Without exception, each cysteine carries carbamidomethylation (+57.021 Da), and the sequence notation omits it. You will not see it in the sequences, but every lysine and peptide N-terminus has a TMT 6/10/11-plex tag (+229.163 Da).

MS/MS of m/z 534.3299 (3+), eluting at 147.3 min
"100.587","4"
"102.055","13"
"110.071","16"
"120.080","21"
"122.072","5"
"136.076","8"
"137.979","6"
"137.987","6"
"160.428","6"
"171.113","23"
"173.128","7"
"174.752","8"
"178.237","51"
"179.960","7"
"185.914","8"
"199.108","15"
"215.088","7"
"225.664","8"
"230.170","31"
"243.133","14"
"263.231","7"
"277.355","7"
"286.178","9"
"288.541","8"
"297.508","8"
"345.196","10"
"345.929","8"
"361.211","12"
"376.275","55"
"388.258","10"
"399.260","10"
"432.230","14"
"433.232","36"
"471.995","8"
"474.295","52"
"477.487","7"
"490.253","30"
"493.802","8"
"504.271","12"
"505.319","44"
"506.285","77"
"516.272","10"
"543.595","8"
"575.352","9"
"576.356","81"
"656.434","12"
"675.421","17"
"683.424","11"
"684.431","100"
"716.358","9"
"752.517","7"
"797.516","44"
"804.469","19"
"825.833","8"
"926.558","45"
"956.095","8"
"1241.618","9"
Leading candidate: MLPLLEVAEK
Probability: 99%
Other possibilities: n/a
Mods: only the fixed ones
Calculated monoisotopic mass: 1599.9675 Da
Error: +0.2 ppm
Intensity explained: 51%
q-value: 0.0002
Organism: Felis catus
Observed mass: 1599.968 Da
Residues whose order the peaks leave open: P3-L4
Explained peaks:
mz,ion
102.055,E immonium
171.113,int(VA)
230.170,tag ion
243.133,int(LE)
361.211,b1
376.275,y1
474.295,b2
505.319,y2
576.356,y3
656.434,a4
675.421,y4
684.431,b4
797.516,b5
804.469,y5
926.558,b6

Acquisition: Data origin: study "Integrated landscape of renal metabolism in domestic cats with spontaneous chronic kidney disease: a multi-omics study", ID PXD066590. The sample derives from Felis catus. The sample: material: kidney medulla. Proteolytic enzyme: trypsin. The measurements were made on Orbitrap Fusion Lumos.